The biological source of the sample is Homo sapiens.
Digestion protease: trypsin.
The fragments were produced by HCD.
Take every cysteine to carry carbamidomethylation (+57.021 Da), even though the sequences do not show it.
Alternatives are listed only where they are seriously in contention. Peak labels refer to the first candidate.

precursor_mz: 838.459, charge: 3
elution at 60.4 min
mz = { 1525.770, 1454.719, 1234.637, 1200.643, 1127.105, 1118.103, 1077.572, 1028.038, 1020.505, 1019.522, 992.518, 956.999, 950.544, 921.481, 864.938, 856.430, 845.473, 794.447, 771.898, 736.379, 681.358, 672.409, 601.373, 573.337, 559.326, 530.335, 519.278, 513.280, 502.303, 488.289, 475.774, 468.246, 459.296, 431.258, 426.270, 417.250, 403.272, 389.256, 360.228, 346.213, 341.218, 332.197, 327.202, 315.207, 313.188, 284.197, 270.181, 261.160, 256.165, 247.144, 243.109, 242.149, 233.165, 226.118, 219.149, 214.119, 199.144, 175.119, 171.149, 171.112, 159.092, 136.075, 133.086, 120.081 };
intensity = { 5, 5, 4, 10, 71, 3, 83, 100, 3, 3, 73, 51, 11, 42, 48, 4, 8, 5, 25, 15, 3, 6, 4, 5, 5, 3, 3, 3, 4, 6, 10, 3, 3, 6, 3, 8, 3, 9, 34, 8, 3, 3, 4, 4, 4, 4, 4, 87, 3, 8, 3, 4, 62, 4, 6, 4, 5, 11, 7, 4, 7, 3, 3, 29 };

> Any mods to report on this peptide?
No.

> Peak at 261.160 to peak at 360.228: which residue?
For a gap of 99.068, the match is valine (V), with residue mass 99.068.

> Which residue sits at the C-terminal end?
Arginine (R).

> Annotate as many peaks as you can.
175.119	y1
681.358	y5
794.447	y6
950.544	y7
475.774	y7 2+
736.379	y12 2+
771.898	y13 2+
864.938	y14 2+
921.481	y15 2+
956.999	y16 2+
992.518	y17 2+
1028.038	y18 2+
1077.572	y19 2+
1127.105	y20 2+
1200.643	y21 2+
261.160	b2
360.228	b3
459.296	b4
530.335	b5
601.373	b6
672.409	b7
1234.637	y10-NH3
1454.719	y12-NH3
1525.770	y13-NH3
856.430	y14-NH3 2+
1019.522	y18-NH3 2+
1118.103	y20-H2O 2+
233.165	a2
171.112	internal VA
171.149	internal VV-CO
199.144	internal VV
214.119	internal AAA
219.149	internal FV-CO
242.149	internal VAA
247.144	internal FV
256.165	internal AAL
270.181	internal VVA
313.188	internal VAAA
327.202	internal AAAL
341.218	internal VVAA
346.213	internal FVV
417.250	internal FVVA
519.278	internal LYEL
120.081	immonium F
136.075	immonium Y
159.092	immonium W

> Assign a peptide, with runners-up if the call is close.
IFVVAAALWAGYSVDRLYELTR (confidence 0.99)